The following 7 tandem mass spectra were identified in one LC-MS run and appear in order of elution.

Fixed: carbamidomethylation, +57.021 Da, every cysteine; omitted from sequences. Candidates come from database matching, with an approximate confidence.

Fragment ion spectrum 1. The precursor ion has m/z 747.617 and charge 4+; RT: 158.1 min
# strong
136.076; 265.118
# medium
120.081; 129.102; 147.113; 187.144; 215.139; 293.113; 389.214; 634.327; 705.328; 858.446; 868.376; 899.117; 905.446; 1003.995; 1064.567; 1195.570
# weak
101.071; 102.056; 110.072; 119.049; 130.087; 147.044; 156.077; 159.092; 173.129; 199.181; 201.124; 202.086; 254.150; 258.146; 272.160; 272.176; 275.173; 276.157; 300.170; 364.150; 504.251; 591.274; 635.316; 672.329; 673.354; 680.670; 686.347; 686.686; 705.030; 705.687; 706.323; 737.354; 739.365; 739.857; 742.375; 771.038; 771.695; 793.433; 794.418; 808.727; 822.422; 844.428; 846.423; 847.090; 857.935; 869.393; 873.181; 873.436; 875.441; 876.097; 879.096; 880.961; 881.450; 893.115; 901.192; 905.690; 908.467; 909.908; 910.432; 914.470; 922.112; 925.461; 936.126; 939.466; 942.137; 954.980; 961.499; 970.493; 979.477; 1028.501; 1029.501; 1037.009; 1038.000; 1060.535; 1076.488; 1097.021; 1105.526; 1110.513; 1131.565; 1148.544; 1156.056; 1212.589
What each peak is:
| m/z | ion |
|---|---|
| 147.113 | y1 |
| 275.173 | y2 |
| 389.214 | y3 |
| 504.251 | y4 |
| 591.274 | y5 |
| 705.328 | y6 |
| 868.376 | y7 |
| 1110.513 | y9 |
| 979.477 | y16++ |
| 1037.009 | y17++ |
| 1105.526 | y18++ |
| 737.354 | y18+++ |
| 1156.056 | y19++ |
| 771.038 | y19+++ |
| 1212.589 | y20++ |
| 808.727 | y20+++ |
| 846.423 | y21+++ |
| 899.117 | y23+++ |
| 942.137 | y24+++ |
| 293.113 | b2 |
| 364.150 | b3 |
| 875.441 | b15++ |
| 939.466 | b16++ |
| 1003.995 | b17++ |
| 1060.535 | b18++ |
| 129.102 | y1-H2O |
| 130.087 | y1-NH3 |
| 258.146 | y2-NH3 |
| 970.493 | y16-H2O++ |
| 1028.501 | y17-NH3++ |
| 1097.021 | y18-NH3++ |
| 265.118 | a2 |
| 173.129 | SI-CO internal |
| 187.144 | LT-CO internal |
| 201.124 | SI internal |
| 215.139 | LT internal |
| 254.150 | ASI-H2O internal |
| 272.160 | ASI internal |
| 101.071 | immonium Q |
| 102.056 | immonium E |
| 110.072 | immonium H |
| 136.076 | immonium Y |
Sequences that fit: {"YEASILTHDSSIRYLQEIYNSN(deam)NQK": "very likely, 90%", "YEASILTHDSSIRYLQEIYNSNN(deam)QK": "long shot, 5%"}
The peaks do not settle the modification site.

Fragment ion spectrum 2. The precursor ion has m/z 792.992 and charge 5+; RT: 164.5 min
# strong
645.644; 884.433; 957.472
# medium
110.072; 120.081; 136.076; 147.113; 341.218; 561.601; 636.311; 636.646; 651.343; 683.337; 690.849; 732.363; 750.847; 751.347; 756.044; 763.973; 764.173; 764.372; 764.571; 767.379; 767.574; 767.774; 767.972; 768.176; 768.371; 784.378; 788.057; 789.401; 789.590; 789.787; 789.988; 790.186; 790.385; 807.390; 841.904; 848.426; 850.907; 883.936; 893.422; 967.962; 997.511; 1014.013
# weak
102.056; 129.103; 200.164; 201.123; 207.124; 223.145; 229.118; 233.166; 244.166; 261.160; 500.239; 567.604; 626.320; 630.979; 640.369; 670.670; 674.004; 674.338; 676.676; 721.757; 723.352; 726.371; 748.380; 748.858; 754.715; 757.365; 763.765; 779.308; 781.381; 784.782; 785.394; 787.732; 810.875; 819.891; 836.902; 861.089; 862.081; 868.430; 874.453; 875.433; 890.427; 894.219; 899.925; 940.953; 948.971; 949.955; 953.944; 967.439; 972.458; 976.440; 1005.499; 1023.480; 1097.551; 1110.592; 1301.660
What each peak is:
| m/z | ion |
|---|---|
| 147.113 | y1 |
| 626.320 | y10++ |
| 690.849 | y11++ |
| 848.426 | y14++ |
| 883.936 | y15++ |
| 957.472 | y16++ |
| 1014.013 | y17++ |
| 1005.499 | y25+++ |
| 229.118 | b2 |
| 750.847 | b11++ |
| 807.390 | b12++ |
| 850.907 | b13++ |
| 567.604 | b13+++ |
| 967.962 | b15++ |
| 645.644 | b15+++ |
| 683.337 | b16+++ |
| 732.363 | b17+++ |
| 756.044 | b18+++ |
| 861.089 | b21+++ |
| 129.103 | y1-H2O |
| 875.433 | y15-NH3++ |
| 841.904 | b13-H2O++ |
| 890.427 | b14-H2O++ |
| 201.123 | a2 |
| 789.590 | p-NH3^5 |
| 233.166 | IF-CO internal |
| 261.160 | IF internal |
| 102.056 | immonium E |
| 110.072 | immonium H |
| 120.081 | immonium F |
| 136.076 | immonium Y |
| 751.347 | b11++ 13C |
| 789.787 | p-NH3^5 13C |
| 789.988 | p-NH3^5 13C2 |
| 790.186 | p-NH3^5 13C3 |
| 884.433 | y15++ 13C |
Sequences that fit: {"VEEYRNRNFYELSPHIFALSDEAYRSLRDQDK": "very likely, 90%"}

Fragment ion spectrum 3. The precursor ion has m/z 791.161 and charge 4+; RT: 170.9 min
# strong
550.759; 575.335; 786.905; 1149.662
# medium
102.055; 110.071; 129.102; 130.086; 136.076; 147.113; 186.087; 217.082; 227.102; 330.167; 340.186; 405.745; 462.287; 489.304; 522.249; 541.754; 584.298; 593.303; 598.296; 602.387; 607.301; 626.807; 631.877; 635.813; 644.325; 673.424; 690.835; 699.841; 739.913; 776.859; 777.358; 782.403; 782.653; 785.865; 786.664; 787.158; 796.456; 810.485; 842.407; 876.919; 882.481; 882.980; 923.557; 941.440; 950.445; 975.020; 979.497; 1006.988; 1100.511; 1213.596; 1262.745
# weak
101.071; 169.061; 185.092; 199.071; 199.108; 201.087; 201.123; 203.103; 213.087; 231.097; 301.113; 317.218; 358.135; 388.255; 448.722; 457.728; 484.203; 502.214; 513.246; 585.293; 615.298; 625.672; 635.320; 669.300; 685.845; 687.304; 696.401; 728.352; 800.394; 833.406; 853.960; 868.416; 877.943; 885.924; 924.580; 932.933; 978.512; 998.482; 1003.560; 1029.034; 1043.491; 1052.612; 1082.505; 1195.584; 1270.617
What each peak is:
| m/z | ion |
|---|---|
| 147.113 | y1 |
| 317.218 | y3 |
| 388.255 | y4 |
| 489.304 | y5 |
| 602.387 | y6 |
| 673.424 | y7 |
| 810.485 | y8 |
| 405.745 | y8++ |
| 462.287 | y9++ |
| 1052.612 | y10 |
| 1149.662 | y11 |
| 575.335 | y11++ |
| 1262.745 | y12 |
| 631.877 | y12++ |
| 696.401 | y13++ |
| 739.913 | y14++ |
| 796.456 | y15++ |
| 882.481 | y17++ |
| 975.020 | y19++ |
| 231.097 | b2 |
| 457.728 | b7++ |
| 1043.491 | b8 |
| 522.249 | b8++ |
| 1100.511 | b9 |
| 550.759 | b9++ |
| 1213.596 | b10 |
| 607.301 | b10++ |
| 1270.617 | b11 |
| 635.813 | b11++ |
| 699.841 | b12++ |
| 728.352 | b13++ |
| 785.865 | b14++ |
| 842.407 | b15++ |
| 885.924 | b16++ |
| 950.445 | b17++ |
| 1006.988 | b18++ |
| 129.102 | y1-H2O |
| 130.086 | y1-NH3 |
| 213.087 | b2-H2O |
| 448.722 | b7-H2O++ |
| 513.246 | b8-H2O++ |
| 1082.505 | b9-H2O |
| 541.754 | b9-H2O++ |
| 1195.584 | b10-H2O |
| 598.296 | b10-H2O++ |
| 626.807 | b11-H2O++ |
| 690.835 | b12-H2O++ |
| 776.859 | b14-H2O++ |
| 777.358 | b14-NH3++ |
| 833.406 | b15-H2O++ |
| 876.919 | b16-H2O++ |
| 941.440 | b17-H2O++ |
| 998.482 | b18-NH3++ |
| 102.055 | a1 |
| 203.103 | a2 |
| 786.664 | p-H2O++++ |
| 786.905 | p-NH3++++ |
| 186.087 | GQ internal |
| 199.071 | SE-H2O internal |
| 199.108 | PE-CO internal |
| 201.123 | LS internal |
| 217.082 | SE internal |
| 227.102 | PE internal |
| 301.113 | NEG internal |
| 330.167 | LSE internal |
| 340.186 | ELP internal |
| 358.135 | GQGD internal |
| 101.071 | immonium Q |
| 110.071 | immonium H |
| 136.076 | immonium Y |
| 787.158 | p-NH3++++ 13C |
| 882.980 | y17++ 13C |
Sequences that fit: {"ETYHRINEGIGQGDLSELPELHALTAGLK": "near certain, 99%"}

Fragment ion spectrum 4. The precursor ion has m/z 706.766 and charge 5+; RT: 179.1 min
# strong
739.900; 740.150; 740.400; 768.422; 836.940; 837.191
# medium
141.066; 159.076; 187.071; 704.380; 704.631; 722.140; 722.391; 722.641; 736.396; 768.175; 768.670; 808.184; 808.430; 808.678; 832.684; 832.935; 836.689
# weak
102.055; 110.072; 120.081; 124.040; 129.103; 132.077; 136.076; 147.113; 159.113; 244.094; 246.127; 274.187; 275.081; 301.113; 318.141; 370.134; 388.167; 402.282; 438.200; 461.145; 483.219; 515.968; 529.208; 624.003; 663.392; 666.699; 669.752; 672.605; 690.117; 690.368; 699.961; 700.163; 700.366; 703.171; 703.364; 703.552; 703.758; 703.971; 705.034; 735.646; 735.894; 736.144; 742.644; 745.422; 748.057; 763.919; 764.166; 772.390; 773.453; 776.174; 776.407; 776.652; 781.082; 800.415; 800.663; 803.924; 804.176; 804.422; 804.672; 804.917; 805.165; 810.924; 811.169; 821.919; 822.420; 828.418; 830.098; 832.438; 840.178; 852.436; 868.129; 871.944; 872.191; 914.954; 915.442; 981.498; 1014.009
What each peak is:
| m/z | ion |
|---|---|
| 147.113 | y1 |
| 402.282 | y3 |
| 773.453 | y12++ |
| 515.968 | y12+++ |
| 666.699 | y16+++ |
| 705.034 | y17+++ |
| 748.057 | y18+++ |
| 781.082 | y19+++ |
| 830.098 | y20+++ |
| 187.071 | b2 |
| 301.113 | b3 |
| 461.145 | b4 |
| 129.103 | y1-H2O |
| 159.076 | a2 |
| 703.171 | p-H2O^5 |
| 703.364 | p-NH3^5 |
| 102.055 | immonium E |
| 110.072 | immonium H |
| 120.081 | immonium F |
Sequences that fit: {"GENCIAAGRLFVEDSIHDEFVRRVVEEVRK": "very likely, 90%"}

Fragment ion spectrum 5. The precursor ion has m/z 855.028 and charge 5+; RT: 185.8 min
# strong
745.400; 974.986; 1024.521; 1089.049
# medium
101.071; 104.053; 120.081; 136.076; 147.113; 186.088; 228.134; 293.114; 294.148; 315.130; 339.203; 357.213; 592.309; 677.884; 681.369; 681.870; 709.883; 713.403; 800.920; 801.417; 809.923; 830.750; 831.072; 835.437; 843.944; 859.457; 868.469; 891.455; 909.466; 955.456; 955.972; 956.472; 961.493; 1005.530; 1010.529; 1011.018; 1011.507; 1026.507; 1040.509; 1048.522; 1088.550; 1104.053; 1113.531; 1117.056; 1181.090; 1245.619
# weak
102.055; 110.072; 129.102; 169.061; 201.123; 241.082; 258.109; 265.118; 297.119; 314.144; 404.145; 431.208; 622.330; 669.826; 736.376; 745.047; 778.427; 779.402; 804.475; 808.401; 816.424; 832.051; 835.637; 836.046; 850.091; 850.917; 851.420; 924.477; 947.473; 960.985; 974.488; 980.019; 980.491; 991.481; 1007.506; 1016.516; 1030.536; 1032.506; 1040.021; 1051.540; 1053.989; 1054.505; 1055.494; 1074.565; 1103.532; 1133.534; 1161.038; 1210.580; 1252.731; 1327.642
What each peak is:
| m/z | ion |
|---|---|
| 147.113 | y1 |
| 294.148 | y2 |
| 431.208 | y3 |
| 868.469 | y7 |
| 1005.530 | y8 |
| 681.369 | y12++ |
| 709.883 | y13++ |
| 745.400 | y14++ |
| 809.923 | y15++ |
| 891.455 | y16++ |
| 955.972 | y17++ |
| 1048.522 | y19++ |
| 1032.506 | b8 |
| 1245.619 | b11 |
| 843.944 | b15++ |
| 909.466 | b16++ |
| 974.986 | b17++ |
| 1024.521 | b18++ |
| 1088.550 | b19++ |
| 1117.056 | b20++ |
| 745.047 | b20+++ |
| 1181.090 | b21++ |
| 830.750 | b22+++ |
| 129.102 | y1-H2O |
| 804.475 | y7-CH4SO |
| 677.884 | y13-CH4SO++ |
| 713.403 | y14-CH4SO++ |
| 800.920 | y15-H2O++ |
| 801.417 | y15-NH3++ |
| 859.457 | y16-CH4SO++ |
| 1016.516 | y19-CH4SO++ |
| 1103.532 | y20-H2O++ |
| 835.437 | b15-NH3++ |
| 201.123 | a2 |
| 851.420 | p-H2O^5 |
| 186.088 | QG internal |
| 228.134 | VQ internal |
| 258.109 | QE internal |
| 265.118 | EY-CO internal |
| 293.114 | EY internal |
| 297.119 | GQE-H2O internal |
| 314.144 | QGQ internal |
| 315.130 | GQE internal |
| 357.213 | GSVI internal |
| 101.071 | immonium Q |
| 102.055 | immonium E |
| 104.053 | immonium M |
| 110.072 | immonium H |
| 120.081 | immonium F |
| 136.076 | immonium Y |
| 681.870 | y12++ 13C |
| 956.472 | y17++ 13C |
| 1089.049 | b19++ 13C |
Sequences that fit: {"IDLFEREEVGGRLATMMVQGQEYEAGGSVIHPLNLHM(ox)K": "near certain, 99%"}

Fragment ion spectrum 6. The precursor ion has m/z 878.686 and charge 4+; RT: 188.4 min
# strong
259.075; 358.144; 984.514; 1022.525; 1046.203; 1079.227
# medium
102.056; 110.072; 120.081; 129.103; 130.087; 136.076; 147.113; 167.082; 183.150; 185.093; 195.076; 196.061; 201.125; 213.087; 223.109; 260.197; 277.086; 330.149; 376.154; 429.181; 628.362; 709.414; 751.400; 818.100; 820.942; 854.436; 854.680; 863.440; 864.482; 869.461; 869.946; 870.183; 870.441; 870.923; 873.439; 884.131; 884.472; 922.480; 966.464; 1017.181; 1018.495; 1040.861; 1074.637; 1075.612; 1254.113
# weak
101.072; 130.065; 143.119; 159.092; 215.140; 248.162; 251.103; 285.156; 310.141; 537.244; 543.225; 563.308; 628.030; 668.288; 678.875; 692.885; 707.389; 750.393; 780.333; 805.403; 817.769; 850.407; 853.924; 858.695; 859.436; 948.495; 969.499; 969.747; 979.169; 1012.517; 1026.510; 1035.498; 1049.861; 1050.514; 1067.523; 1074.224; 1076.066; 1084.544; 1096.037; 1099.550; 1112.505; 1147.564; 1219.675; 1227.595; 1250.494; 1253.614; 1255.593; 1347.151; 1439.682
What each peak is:
| m/z | ion |
|---|---|
| 147.113 | y1 |
| 260.197 | y2 |
| 709.414 | y13++ |
| 884.131 | y25+++ |
| 922.480 | y26+++ |
| 984.514 | y27+++ |
| 1022.525 | y28+++ |
| 1046.203 | y29+++ |
| 1079.227 | y30+++ |
| 277.086 | b2 |
| 376.154 | b3 |
| 966.464 | b26+++ |
| 129.103 | y1-H2O |
| 130.087 | y1-NH3 |
| 213.087 | b2-CH4SO |
| 259.075 | b2-H2O |
| 358.144 | b3-H2O |
| 429.181 | b4-H2O |
| 543.225 | b5-H2O |
| 102.056 | a1 |
| 201.125 | SL internal |
| 285.156 | VAN internal |
| 120.081 | immonium F |
| 159.092 | immonium W |
| 884.472 | y25+++ 13C |
Sequences that fit: {"EM(ox)VANWDSLRSGPASTFNDRVFASELNAGIIK": "very likely, 90%"}

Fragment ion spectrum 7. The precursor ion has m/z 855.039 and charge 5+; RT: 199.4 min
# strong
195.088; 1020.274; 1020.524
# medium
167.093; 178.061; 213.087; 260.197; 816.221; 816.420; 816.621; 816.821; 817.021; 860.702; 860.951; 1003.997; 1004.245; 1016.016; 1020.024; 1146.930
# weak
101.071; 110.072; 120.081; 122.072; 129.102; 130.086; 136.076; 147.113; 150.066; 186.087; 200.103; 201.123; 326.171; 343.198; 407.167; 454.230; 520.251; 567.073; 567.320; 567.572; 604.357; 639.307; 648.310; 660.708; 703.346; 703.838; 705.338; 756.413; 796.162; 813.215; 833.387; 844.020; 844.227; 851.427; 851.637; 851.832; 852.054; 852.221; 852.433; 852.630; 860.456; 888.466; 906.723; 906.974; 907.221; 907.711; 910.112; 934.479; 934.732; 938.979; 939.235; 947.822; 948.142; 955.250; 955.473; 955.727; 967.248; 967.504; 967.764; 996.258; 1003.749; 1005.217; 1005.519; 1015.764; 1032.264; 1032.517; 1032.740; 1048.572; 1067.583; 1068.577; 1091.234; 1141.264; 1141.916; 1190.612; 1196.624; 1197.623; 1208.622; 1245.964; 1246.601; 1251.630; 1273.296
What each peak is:
| m/z | ion |
|---|---|
| 147.113 | y1 |
| 260.197 | y2 |
| 660.708 | y16+++ |
| 1146.930 | y29+++ |
| 1208.622 | y31+++ |
| 816.221 | y35^5 |
| 195.088 | b2 |
| 407.167 | b4 |
| 520.251 | b5 |
| 648.310 | b6 |
| 705.338 | b7 |
| 833.387 | b8 |
| 129.102 | y1-H2O |
| 130.086 | y1-NH3 |
| 567.320 | y9-NH3++ |
| 167.093 | a2 |
| 851.427 | p-H2O^5 |
| 851.637 | p-NH3^5 |
| 326.171 | PDL internal |
| 454.230 | PDLQ internal |
| 639.307 | PDLQGQ internal |
| 101.071 | immonium Q |
| 110.072 | immonium H |
| 120.081 | immonium F |
| 816.420 | y35^5 13C |
| 816.621 | y35^5 13C2 |
| 816.821 | y35^5 13C3 |
| 851.832 | p-NH3^5 13C |
Sequences that fit: {"GHPDLQGQPAEEIFESVGDRELRQVFEGQNRIHLEIK": "very likely, 90%"}

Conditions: Sample: Homo sapiens. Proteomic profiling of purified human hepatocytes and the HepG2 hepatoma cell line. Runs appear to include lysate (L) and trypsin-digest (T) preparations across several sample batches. Sample details: method: Q Exactive, LC-MS/MS. The proteins had been digested by trypsin. Ion dissociation was performed by HCD.